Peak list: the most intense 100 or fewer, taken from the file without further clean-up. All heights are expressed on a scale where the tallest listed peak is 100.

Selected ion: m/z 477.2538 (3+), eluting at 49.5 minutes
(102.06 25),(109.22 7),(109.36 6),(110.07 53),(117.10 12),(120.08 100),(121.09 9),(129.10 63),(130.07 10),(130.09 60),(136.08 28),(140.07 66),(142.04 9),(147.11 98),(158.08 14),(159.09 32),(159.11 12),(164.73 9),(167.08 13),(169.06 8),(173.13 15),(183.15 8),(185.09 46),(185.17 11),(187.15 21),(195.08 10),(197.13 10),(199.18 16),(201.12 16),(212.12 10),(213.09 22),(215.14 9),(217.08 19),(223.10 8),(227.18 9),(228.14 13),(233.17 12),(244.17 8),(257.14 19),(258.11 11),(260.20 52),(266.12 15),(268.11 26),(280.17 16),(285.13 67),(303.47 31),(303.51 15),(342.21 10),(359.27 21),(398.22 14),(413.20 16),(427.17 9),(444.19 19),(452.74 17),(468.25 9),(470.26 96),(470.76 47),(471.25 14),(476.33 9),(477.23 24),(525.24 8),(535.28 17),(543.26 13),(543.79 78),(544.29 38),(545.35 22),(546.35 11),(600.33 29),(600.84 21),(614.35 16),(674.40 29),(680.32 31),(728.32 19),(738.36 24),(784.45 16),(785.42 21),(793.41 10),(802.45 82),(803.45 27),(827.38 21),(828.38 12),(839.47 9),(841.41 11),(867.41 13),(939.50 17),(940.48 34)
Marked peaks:
147.11: y1
260.20: y2
359.27: y3
545.35: y4
674.40: y5
802.45: y6
470.26: y7(2+)
543.79: y8(2+)
600.33: y9(2+)
129.10: y1-H2O
130.09: y1-NH3
785.42: y6-NH3
535.28: y8-NH3(2+)
213.09: b2-H2O
738.36: b6-H2O
867.41: b7-H2O
102.06: a1
187.15: internal TL-CO
197.13: internal TL-H2O
215.14: internal TL
257.14: internal FH-CO
258.11: internal QE
266.12: internal HQ
285.13: internal FH
398.22: internal LFH
413.20: internal FHQ
444.19: internal QEW
543.26: internal QEWV
110.07: Imm-H
120.08: Imm-F
159.09: Imm-W
121.09: Imm-F 13C
470.76: y7(2+) 13C
471.25: y7(2+) 13C2
544.29: y8(2+) 13C
546.35: y4 13C
600.84: y9(2+) 13C
803.45: y6 13C
Candidate peptides:
1. ETLFHQEWVIK: confident
Mods: none
Formula: C68H100N16O18
Theoretical neutral mass: 1428.7402 Da
Precursor error: -0.4 ppm
Intensity explained: 63%
Bonds covered: 9 of 10
Organism: Drosophila melanogaster
Residues the ladder does not order: E1-T2

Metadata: This one is from Drosophila melanogaster. Experimental condition: material: cultured cells; medium: Schneider's Drosophila medium; time: 48 h. Peptides were produced with trypsin as the protease. The instrument was Q Exactive HF, and the fragmentation method was HCD.